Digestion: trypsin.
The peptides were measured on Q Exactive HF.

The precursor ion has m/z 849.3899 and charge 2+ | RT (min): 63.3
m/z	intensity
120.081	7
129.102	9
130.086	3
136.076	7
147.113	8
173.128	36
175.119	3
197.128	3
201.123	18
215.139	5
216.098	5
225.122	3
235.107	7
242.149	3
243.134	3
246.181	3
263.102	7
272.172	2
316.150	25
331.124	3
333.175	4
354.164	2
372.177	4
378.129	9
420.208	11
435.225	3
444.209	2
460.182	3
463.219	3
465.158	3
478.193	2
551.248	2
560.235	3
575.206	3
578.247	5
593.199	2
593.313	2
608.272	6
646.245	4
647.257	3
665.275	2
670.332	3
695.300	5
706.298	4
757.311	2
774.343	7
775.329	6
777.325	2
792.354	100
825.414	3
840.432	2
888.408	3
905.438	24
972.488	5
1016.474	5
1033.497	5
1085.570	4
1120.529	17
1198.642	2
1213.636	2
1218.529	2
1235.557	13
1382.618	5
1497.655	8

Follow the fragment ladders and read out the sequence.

Since the precursor at m/z 849.3899 has charge 2+, its neutral mass is 1696.765 Da.

With water plus a proton (19.018) as the starting point, the y ladder from the C-terminus reads:
y1 147.113: +128.095 = K
y 333.175: +186.062 = a gap that fits W, or A + D, or E + G (order open)
y 420.208: +87.033 = S
y 551.248: +131.040 = M
y 608.272: +57.024 = G
y 695.300: +87.028 = S
y 792.354: +97.054 = P
y 905.438: +113.084 = L/I
y 1033.497: +128.059 = Q
y 1120.529: +87.032 = S
y 1235.557: +115.028 = D
y 1382.618: +147.061 = F
y 1497.655: +115.037 = D
From the final y ion to the whole peptide (MH+): 200.12 = a gap that fits L/I + S, or T + V (order open)

We read the b series from the N-terminus, starting from a proton (1.007):
b2 201.123: +200.116 = a gap that fits L/I + S, or T + V (order open)
b3 316.150: +115.027 = D
b4 463.219: +147.069 = F
b5 578.247: +115.028 = D
b6 665.275: +87.028 = S

Result: [gap 200.116]DFDSQLPSGMS[gap 186.062]K, incomplete where a mass is shown. Each L may be isoleucine.

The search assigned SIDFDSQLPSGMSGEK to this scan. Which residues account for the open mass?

Gap 200.116 -> SI (200.116)
Gap 186.062 -> GE (186.064)
Total: 1696.761 Da calculated, 1696.765 Da from the precursor.

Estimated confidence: 0.99
Peaks accounted for: y8 = 792.354, a2 = 173.128, b3 = 316.150, y9 = 905.438, b2 = 201.123, y11 = 1120.529, y12 = 1235.557, y4 = 420.208, y1-H2O = 129.102, internal-DFD = 378.129, y14 = 1497.655, y1 = 147.113, internal-DF-CO = 235.107, internal-DF = 263.102, F immonium = 120.081, y8-H2O = 774.343, y6 = 608.272, b7-H2O = 775.329, b5 = 578.247, y10 = 1033.497, y7 = 695.300, y10-NH3 = 1016.474, internal-SQ = 216.098, y13 = 1382.618, y3 = 333.175, y1-NH3 = 130.086, b8-H2O = 888.408, internal-DFDS = 465.158, internal-PSGMS = 460.182, internal-DSQ = 331.124, b4 = 463.219, b5-H2O = 560.235, a4 = 435.225, internal-QL = 242.149, internal-DSQL = 444.209, b6 = 665.275, y5 = 551.248, internal-FDSQ = 478.193, y12-NH3 = 1218.529